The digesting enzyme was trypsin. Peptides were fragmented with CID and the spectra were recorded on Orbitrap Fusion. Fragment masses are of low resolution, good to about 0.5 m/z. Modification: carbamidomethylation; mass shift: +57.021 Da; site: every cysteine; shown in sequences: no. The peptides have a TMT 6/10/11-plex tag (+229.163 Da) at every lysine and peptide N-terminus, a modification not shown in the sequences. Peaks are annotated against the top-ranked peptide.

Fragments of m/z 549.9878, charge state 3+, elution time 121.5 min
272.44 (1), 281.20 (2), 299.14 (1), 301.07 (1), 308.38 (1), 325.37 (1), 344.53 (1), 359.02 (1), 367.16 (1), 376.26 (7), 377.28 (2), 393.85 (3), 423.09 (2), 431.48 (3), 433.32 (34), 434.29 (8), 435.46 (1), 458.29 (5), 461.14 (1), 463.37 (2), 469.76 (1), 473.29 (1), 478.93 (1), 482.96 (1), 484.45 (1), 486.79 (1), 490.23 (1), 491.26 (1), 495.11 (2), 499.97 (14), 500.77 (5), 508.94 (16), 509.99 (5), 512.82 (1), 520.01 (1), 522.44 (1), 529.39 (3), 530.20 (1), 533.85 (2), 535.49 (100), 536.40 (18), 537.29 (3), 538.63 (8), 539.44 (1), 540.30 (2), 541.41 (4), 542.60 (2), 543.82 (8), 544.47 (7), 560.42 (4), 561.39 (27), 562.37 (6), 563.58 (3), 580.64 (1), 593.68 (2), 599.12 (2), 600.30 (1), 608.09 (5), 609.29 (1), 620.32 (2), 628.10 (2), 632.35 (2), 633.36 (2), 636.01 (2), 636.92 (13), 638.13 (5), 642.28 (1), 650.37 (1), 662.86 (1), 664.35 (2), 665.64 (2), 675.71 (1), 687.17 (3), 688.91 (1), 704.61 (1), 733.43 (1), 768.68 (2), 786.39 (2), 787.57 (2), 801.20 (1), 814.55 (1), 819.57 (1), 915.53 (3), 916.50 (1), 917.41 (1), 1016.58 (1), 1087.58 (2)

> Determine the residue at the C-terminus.
It is lysine (K).

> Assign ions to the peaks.
b8-H2O++ = 535.49, y2 = 433.32, y3 = 561.39, b7++ = 508.94, b7-H2O++ = 499.97, b10++ = 636.92, y2 iso1 = 434.29, y1 = 376.26, y3 iso1 = 562.37, b6++ = 458.29, b5++ = 393.85, b6 = 915.53, b8 = 1087.58, y4 = 632.35, b5 = 786.39, y1 iso1 = 377.28, b6 iso1 = 916.50

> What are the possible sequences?
LACIVETAQGK
Posterior probability: 0.99